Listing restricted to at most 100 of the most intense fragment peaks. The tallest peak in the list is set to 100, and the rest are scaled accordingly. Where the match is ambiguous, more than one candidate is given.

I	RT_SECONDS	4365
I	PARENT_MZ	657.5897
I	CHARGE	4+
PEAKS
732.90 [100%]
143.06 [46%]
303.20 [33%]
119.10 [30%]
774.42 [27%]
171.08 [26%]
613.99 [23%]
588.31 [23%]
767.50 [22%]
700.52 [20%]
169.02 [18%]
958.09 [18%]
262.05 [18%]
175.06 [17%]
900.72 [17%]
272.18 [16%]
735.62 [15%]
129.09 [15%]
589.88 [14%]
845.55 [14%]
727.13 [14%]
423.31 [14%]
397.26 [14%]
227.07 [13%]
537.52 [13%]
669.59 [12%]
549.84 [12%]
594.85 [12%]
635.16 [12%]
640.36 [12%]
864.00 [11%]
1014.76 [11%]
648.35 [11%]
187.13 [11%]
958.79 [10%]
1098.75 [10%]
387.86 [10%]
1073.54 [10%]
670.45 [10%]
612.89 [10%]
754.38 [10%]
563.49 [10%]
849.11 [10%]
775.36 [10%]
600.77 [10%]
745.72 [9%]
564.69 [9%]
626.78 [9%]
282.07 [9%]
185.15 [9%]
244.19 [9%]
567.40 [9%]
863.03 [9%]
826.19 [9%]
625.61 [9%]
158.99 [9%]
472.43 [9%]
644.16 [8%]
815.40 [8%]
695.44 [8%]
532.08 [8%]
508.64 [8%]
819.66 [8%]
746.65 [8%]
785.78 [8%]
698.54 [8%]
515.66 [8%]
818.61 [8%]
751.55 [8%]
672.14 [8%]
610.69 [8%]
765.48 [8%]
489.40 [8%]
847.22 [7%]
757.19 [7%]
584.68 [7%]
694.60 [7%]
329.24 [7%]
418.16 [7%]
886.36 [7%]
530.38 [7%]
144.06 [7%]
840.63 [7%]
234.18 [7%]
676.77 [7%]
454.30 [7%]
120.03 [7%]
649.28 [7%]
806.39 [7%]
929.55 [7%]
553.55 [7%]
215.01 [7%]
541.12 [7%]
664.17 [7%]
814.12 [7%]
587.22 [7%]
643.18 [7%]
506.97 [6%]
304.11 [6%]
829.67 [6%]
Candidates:
1) AVTC(cam)PAIDGIIKEAN(deam)EVAGEVADKR, 95%
Mods: carbamidomethylation on C4 and deamidation on N15 | Chemical formula: C111H187N31O40S | Mass error: +0.9 ppm | Intensity explained: 37% | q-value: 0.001 | Precursor neutral mass: 2626.330 Da
Peak labels: 175.06 (y1) | 303.20 (y2) | 418.16 (y3) | 489.40 (y4) | 588.31 (y5) | 774.42 (y7) | 387.86 (y7^2) | 845.55 (y8) | 423.31 (y8^2) | 1073.54 (y10) | 537.52 (y10^2) | 815.40 (y15^2) | 900.72 (y17^2) | 958.09 (y18^2) | 1014.76 (y19^2) | 1098.75 (y21^2) | 732.90 (y21^3) | 171.08 (b2) | 272.18 (b3) | 143.06 (a2) | 244.19 (a3) | 775.36 (y7 isotope)

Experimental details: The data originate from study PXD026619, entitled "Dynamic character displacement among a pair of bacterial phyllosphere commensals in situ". Organisms in this study: Rhizobium sp. Leaf68 and Sphingomonas sp. Leaf257. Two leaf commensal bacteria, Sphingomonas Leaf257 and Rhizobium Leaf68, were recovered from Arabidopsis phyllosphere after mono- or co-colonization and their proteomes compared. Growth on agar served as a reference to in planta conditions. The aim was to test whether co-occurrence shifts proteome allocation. The proteins were cleaved with trypsin. Instrument and fragmentation method: Orbitrap Fusion, HCD. Low-resolution MS/MS; allow 0.5 m/z on fragment masses.